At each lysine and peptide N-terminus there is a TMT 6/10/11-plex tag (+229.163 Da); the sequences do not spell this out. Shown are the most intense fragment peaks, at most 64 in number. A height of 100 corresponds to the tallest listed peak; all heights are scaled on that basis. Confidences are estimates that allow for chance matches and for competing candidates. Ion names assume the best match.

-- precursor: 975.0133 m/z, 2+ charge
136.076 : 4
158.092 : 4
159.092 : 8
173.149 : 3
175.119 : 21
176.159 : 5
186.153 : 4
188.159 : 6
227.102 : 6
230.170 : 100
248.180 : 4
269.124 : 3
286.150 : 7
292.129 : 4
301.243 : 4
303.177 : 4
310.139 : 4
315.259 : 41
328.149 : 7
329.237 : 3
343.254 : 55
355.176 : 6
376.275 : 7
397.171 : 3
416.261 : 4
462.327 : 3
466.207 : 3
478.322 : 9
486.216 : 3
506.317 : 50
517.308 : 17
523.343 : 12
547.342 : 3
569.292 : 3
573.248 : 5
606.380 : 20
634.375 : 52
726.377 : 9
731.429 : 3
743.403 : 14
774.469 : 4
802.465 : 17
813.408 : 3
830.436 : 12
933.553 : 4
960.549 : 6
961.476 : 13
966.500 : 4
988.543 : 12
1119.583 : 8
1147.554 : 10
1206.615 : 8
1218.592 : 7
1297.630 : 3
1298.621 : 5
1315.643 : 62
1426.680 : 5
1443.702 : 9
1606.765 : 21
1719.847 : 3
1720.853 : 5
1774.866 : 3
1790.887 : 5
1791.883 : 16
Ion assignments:
230.170  whole tag
1315.643  y11+
343.254  b1+
634.375  b3+
506.317  b2+
315.259  a1+
1606.765  y13+
175.119  y1+
606.380  a3+
802.465  b5+
517.308  y4+
743.403  y6+
961.476  y8+
988.543  b6+
830.436  y7+
1147.554  y9+
478.322  a2+
726.377  y6-NH3+
1443.702  y12+
159.092  imm W
1206.615  b8+
1119.583  b7+
328.149  internal PET
1218.592  y10+
286.150  y2-NH3+
227.102  internal PE
355.176  internal PAW
960.549  a6+
1426.680  y12-NH3+
573.248  internal PAWMS
1298.621  y11-NH3+
774.469  a5+
310.139  internal PET-H2O
136.076  imm Y
303.177  y2+
416.261  y3+
966.500  p-NH3++
292.129  internal YQ
158.092  y1-NH3+
813.408  y7-NH3+
1297.630  y11-H2O+
569.292  internal PETLQ
486.216  internal PAWM
731.429  b4+
Ranking:
  IYQPAWMSPETLQR (0.99)
Elemental formula: C86[13C]4H138N21[15N]O24S; Error: +2.1 ppm; Explained intensity: 87%; From protein: Integrin-linked kinase (Ilk, Q9NHC7); Protein positions: 347-360; Protein's organism: Drosophila melanogaster; Measured neutral mass: 1948.012 Da; Stretches of unproven order: P9-E10

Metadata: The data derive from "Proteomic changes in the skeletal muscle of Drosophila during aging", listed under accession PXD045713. Source organism: Drosophila melanogaster. Conditions of this sample: run type: fraction series; strain: w1118; material: thorax (skeletal muscle), male; mixed conditions: age 1 week and 8 weeks; fraction: 6. Proteolytic enzyme: trypsin. The instrument in this experiment was Orbitrap Fusion; ions were fragmented by HCD.